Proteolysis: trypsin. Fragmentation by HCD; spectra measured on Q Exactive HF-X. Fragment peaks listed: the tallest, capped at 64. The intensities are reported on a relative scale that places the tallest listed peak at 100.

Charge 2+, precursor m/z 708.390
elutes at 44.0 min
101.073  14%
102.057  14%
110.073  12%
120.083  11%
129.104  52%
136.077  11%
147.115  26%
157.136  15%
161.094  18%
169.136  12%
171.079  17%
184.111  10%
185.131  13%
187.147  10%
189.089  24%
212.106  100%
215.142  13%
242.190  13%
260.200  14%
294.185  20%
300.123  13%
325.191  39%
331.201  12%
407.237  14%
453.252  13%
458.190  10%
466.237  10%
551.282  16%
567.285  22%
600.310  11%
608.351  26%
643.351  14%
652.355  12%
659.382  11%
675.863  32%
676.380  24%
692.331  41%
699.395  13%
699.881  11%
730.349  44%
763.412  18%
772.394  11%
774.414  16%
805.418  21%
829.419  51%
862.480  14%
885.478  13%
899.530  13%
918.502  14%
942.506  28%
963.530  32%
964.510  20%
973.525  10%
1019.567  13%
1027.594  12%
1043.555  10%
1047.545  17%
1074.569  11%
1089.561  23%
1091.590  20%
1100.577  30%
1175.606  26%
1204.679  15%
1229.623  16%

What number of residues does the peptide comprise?
12 residues long.

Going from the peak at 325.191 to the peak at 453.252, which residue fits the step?
The separation is 128.061, consistent with glutamine (Q) at residue mass 128.059.

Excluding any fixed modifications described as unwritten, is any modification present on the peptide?
Yes, this peptide carries oxidation on M10.

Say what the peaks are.
147.115 -> y1+ | 260.200 -> y2+ | 407.237 -> y3+ | 763.412 -> y6+ | 862.480 -> y7+ | 963.530 -> y8+ | 1091.590 -> y9+ | 1204.679 -> y10+ | 212.106 -> b2+ | 325.191 -> b3+ | 453.252 -> b4+ | 129.104 -> y1-H2O+ | 242.190 -> y2-H2O+ | 899.530 -> y8-CH4SO+ | 1027.594 -> y9-CH4SO+ | 1074.569 -> y9-NH3+ | 184.111 -> a2+ | 699.881 -> precursor-NH3++ | 101.073 -> imm(Q) | 102.057 -> imm(E)

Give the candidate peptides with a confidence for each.
PNIQTVEQVM(ox)LK
Reliability: 99%